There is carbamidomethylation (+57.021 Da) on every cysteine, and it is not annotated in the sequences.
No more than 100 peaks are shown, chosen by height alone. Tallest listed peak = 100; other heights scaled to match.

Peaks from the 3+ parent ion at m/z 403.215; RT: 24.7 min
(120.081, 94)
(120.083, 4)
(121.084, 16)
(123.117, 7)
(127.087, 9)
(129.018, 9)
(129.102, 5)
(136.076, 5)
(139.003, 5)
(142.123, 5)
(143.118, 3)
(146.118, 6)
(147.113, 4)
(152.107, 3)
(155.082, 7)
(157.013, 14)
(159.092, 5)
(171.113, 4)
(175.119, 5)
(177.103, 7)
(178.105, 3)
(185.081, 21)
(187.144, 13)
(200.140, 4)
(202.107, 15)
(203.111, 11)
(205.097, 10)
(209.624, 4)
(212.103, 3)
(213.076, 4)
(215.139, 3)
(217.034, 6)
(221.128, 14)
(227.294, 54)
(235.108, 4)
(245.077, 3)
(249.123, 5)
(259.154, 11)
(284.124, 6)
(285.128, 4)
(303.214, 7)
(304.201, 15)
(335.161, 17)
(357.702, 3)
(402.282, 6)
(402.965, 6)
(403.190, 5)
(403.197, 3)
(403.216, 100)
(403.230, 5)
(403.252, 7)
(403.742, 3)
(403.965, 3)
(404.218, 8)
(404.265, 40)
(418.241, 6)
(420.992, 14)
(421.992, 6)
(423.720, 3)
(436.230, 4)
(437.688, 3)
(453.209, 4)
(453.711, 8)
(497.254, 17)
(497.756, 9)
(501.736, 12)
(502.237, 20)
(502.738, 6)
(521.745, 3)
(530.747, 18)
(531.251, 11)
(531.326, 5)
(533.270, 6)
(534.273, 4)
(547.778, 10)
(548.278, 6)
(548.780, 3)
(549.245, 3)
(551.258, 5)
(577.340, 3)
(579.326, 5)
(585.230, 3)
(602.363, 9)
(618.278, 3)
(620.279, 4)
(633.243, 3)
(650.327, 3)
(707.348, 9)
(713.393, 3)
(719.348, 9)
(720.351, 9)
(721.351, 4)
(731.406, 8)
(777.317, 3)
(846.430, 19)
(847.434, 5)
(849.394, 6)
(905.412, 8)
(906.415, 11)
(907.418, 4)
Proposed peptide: LTFDEAEVRK
Certainty: 99%
PTMs: none
Calculated mass: 1206.6245 Da
Measured neutral mass: 1206.623 Da
Residues the ladder does not order: E7-V8
Identified fragments: 147.11 = y1 | 303.21 = y2 | 531.33 = y4 | 602.36 = y5 | 731.41 = y6 | 846.43 = y7 | 423.72 = y7(2+) | 497.25 = y8(2+) | 547.78 = y9(2+) | 215.14 = b2 | 129.10 = y1-18 | 713.39 = y6-18 | 187.14 = a2 | 403.22 = parent(3+) | 120.08 = imm(F) | 121.08 = imm(F) isotope | 497.76 = y8(2+) isotope | 548.28 = y9(2+) isotope | 548.78 = y9(2+) 2nd isotope | 847.43 = y7 isotope

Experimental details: The sample was prepared from Homo sapiens. Tissue was pulverised and extracted in RIPA buffer. EVs were isolated by collagenase digestion, size exclusion chromatography and density gradient ultracentrifugation. Digestion used the PreOmics iST kit (Lys-C/trypsin). Label-free LC-MS/MS was run on an Orbitrap Exploris 480. Digested with trypsin. For these measurements the instrument was Orbitrap Exploris 480 and fragmentation was done by HCD.